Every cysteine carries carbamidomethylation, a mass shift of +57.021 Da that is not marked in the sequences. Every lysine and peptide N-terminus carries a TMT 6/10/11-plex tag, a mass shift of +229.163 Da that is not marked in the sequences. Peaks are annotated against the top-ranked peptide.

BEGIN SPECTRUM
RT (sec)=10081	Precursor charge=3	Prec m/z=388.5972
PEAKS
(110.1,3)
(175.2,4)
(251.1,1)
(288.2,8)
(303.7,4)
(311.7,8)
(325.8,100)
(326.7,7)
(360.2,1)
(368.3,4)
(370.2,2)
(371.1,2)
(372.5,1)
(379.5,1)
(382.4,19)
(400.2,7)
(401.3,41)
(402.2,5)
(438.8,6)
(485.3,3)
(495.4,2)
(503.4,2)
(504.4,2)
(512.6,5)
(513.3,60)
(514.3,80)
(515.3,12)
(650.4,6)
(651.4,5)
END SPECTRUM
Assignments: 175.2 y1; 288.2 y2; 401.3 y3; 514.3 y4; 400.2 b2; 513.3 b3; 650.4 b4; 325.8 b4^2; 382.4 b5^2; 438.8 b6^2; 485.3 a3; 110.1 H immonium; 402.2 y3 iso1; 515.3 y4 iso1
Match: GLLHLLLR (99%)
Modifications: only the fixed ones
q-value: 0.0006
Peptide ends: one end was not made by the enzyme

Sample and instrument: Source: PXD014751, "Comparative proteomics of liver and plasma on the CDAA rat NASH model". Source species: Rattus norvegicus. Conditions of this sample: strain: Han Wistar (RjHan:WI); time: 12 weeks on diet; diet: CDAA and CSAA animals mixed in one TMT plex. Protein cleavage by trypsin. Acquisition details: instrument Orbitrap Fusion Lumos, fragmentation CID. Fragment masses are of low resolution, good to about 0.5 m/z.